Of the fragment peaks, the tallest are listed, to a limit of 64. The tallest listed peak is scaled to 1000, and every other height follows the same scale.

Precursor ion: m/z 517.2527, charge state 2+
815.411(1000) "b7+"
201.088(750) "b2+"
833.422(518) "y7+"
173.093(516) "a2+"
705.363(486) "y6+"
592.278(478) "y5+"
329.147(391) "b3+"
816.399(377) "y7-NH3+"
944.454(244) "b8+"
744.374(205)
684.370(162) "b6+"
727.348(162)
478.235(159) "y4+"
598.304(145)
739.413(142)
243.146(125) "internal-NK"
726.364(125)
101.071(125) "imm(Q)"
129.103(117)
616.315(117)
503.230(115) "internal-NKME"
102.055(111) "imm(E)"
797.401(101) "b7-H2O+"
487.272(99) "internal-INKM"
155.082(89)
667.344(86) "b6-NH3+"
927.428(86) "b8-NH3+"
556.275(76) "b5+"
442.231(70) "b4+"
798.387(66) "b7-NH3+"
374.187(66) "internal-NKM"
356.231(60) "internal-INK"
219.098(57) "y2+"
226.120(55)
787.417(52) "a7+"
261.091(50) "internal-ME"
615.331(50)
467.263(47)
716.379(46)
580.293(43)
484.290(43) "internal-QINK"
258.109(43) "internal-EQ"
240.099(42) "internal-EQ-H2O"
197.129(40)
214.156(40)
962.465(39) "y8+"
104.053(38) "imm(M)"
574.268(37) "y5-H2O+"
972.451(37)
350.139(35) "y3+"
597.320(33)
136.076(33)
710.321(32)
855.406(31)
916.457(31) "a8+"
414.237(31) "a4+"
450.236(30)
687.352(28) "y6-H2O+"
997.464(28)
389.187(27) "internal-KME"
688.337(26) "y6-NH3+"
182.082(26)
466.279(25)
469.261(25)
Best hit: AEQINKMEA
Assignment confidence: confident, 99%
Molecular formula: C42H72N12O16S
Monoisotopic mass: 1032.4910 Da
Error: -0.1 ppm
Explained intensity: 80%
Bond coverage: 8 of 8
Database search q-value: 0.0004
Source protein: Pinin (PNN, Q9H307)
Protein positions: 275-283
Organism: Homo sapiens
Residues the ladder does not order: none

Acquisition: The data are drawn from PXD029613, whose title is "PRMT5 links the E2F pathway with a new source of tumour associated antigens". The sample material stems from Homo sapiens. Sample conditions: strain: HCT116; material: colon cancer cells. The peptides went into the measurement without being digested by a protease. Spectra were acquired on Orbitrap Fusion Lumos.